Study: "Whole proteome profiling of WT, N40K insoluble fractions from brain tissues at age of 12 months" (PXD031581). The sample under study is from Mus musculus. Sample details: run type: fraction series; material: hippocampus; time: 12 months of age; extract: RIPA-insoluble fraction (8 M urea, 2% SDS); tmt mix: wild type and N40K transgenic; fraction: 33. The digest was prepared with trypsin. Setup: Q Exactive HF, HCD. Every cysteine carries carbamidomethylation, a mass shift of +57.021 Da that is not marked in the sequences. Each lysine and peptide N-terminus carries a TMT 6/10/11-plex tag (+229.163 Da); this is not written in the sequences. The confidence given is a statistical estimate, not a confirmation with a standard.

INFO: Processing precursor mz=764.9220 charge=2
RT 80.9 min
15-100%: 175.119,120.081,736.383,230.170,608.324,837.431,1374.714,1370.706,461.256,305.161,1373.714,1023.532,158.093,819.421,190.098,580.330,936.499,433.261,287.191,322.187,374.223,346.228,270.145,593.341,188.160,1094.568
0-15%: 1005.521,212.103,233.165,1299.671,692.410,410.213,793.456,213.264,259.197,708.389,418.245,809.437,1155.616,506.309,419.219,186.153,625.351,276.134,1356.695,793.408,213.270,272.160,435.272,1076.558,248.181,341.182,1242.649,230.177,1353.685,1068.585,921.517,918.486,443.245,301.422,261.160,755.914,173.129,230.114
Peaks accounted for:
y1	175.119
y2	322.187
y3	435.272
y4	506.309
y5	593.341
y6	692.410
y7	793.456
y8	921.517
y9	1068.585
y10	1155.616
y11	1242.649
b1	287.191
b2	374.223
b3	461.256
b4	608.324
b5	736.383
b6	837.431
b7	936.499
b8	1023.532
b9	1094.568
y1-NH3	158.093
y2-NH3	305.161
y3-NH3	418.245
b3-H2O	443.245
b6-H2O	819.421
b7-H2O	918.486
b8-H2O	1005.521
b9-H2O	1076.558
a1	259.197
a2	346.228
a3	433.261
a4	580.330
a5	708.389
a6	809.437
p-H2O 2+	755.914
internal QT-H2O	212.103
internal QT	230.114
internal LF-CO	233.165
internal LF	261.160
internal SAL	272.160
internal FQ	276.134
F immonium	120.081
cleaved tag	230.170
Interpretation: GSSFQTVSALFR, confident
Mods: only the fixed ones | Mass error: +3.0 ppm | Cleavages seen: 11 of 11 | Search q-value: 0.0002 | Neutral mass: 1527.829 Da | Order not fixed by the main ion series: none